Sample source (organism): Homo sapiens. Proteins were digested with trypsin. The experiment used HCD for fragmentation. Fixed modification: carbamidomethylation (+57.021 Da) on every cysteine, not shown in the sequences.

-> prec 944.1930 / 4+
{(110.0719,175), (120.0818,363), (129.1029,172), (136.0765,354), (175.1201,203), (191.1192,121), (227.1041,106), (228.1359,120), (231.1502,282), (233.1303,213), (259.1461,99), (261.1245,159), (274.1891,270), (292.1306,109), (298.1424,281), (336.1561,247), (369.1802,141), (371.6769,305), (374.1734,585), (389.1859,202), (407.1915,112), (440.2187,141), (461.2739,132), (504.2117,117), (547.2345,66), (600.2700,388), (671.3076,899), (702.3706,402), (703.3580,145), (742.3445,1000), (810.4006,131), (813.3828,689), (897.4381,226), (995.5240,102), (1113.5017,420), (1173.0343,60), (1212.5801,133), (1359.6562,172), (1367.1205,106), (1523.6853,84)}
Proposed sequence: (+42.01)-AFDPEAAAVQPYQDQTYQSVYFVSESFSDAKDK (60%)
Identified fragments: 120.0818 (F immonium), 129.1029 (y1-H2O), 136.0765 (Y immonium), 233.1303 (a2), 261.1245 (b2), 298.1424 (internal-PEA), 369.1802 (internal-PEAA), 389.1859 (internal-QPY), 440.2187 (y8-H2O++), 461.2739 (y4), 504.2117 (internal-PYQD), 810.4006 (y7), 897.4381 (y8), 1113.5017 (y10), 1212.5801 (y11), 1359.6562 (y12)